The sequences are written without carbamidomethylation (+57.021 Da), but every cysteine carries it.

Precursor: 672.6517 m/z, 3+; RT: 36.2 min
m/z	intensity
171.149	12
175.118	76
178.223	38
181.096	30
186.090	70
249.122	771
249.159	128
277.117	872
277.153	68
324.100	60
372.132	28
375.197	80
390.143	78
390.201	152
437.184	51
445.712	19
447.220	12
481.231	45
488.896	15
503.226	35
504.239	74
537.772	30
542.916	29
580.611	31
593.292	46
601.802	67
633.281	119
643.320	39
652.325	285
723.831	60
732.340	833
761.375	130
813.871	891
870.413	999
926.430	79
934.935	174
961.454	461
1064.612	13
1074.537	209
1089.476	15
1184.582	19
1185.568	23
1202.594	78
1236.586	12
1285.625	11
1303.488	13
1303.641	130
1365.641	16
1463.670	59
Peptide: FELYCTQIAEKEEAER 0.99
PTMs: only the fixed ones | Molecular formula: C87H134N22O31S | Calculated monoisotopic mass: 2014.9306 Da | Mass error: +1.3 ppm | Explained intensity: 96% | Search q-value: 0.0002 | Source protein: Fatty acid synthase (MSMEI_4637, I7GCU8) | Protein's organism: Mycolicibacterium smegmatis | Precursor neutral mass: 2014.933 Da
Assigned peaks:
175.118: y(1)
249.122: a(2)
249.159: internal LY-28
277.117: b(2)
277.153: internal LY
324.100: internal YC
372.132: internal CTQ-18
375.197: y(3)
390.143: internal CTQ
390.201: b(3)
437.184: internal LYC
445.712: y(7)^2
481.231: y(8)^2
503.226: internal CTQI
504.239: y(4)
537.772: y(9)^2
542.916: y(13)^3
580.611: y(14)^3
593.292: y(10)-17^2
601.802: y(10)^2
633.281: y(5)
643.320: y(11)-18^2
652.325: y(11)^2
723.831: y(12)-17^2
732.340: y(12)^2
761.375: y(6)
813.871: y(13)^2
870.413: y(14)^2
934.935: y(15)^2
961.454: y(8)
1074.537: y(9)
1184.582: y(10)-18
1185.568: y(10)-17
1202.594: y(10)
1285.625: y(11)-18
1303.641: y(11)
1365.641: b(11)-18
1463.670: y(12)

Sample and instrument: Sample species: Mycolicibacterium smegmatis. Experimental condition: material: cells; genotype: CarD-FLAG; treatment: anhydrotetracycline induction; dose: 1 ng/mL anhydrotetracycline; time: exponential phase (6 h); medium: Middlebrook 7H9 with 0.2% glycerol and 0.05% Tween 80; extract: anti-FLAG immunoprecipitation eluate. Digestion of the proteins employed trypsin. How were the spectra acquired? On Orbitrap Fusion Lumos, using HCD.